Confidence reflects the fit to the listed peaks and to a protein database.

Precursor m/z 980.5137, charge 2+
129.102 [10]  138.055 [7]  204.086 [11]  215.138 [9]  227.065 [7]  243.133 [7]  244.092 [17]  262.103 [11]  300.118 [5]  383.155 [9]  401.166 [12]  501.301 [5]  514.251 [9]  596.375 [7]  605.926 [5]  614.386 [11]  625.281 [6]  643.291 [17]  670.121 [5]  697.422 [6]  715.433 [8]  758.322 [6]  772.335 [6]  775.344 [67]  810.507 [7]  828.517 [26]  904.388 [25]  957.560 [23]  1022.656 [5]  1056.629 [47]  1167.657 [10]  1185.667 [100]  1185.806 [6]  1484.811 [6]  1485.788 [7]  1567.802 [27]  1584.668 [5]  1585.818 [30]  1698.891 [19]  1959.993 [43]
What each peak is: 262.10 [y(2)]; 775.34 [y(7)]; 904.39 [y(8)]; 215.14 [b(2)]; 501.30 [b(5)]; 614.39 [b(6)]; 715.43 [b(7)]; 828.52 [b(8)]; 957.56 [b(9)]; 1056.63 [b(10)]; 1185.67 [b(11)]; 1585.82 [b(15)]; 244.09 [y(2)-H2O]; 758.32 [y(7)-NH3]; 596.38 [b(6)-H2O]; 697.42 [b(7)-H2O]; 810.51 [b(8)-H2O]; 1167.66 [b(11)-H2O]; 243.13 [int. LE]; 300.12 [int. PSD]; 401.17 [int. PSDT]; 514.25 [int. PSDTI]; 643.29 [int. PSDTIE]
Candidates, best first: {"LTGKTITLEVEPSDTIEN": 0.99}
Modifications: none
Formula: C84H142N20O33
Error: +4.1 ppm
Explained intensity: 71%
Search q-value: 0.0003
Stretches of unproven order: L1-T2, G3-T5, P12-T15, E17-N18

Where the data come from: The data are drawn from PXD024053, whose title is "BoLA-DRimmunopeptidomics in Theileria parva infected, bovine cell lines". Sample species: Bos taurus. Immunopeptidomics of Theileria parva-infected bovine lymphocyte cell lines with defined BoLA genotypes, to identify parasite peptides presented by BoLA-I and BoLA-DR as candidate T-cell antigens. These runs hold BoLA-DR (ILA-21) eluted peptides from individual cell lines, split into pooled odd and even HPLC fractions. Peptides analyzed as is, no protease digest.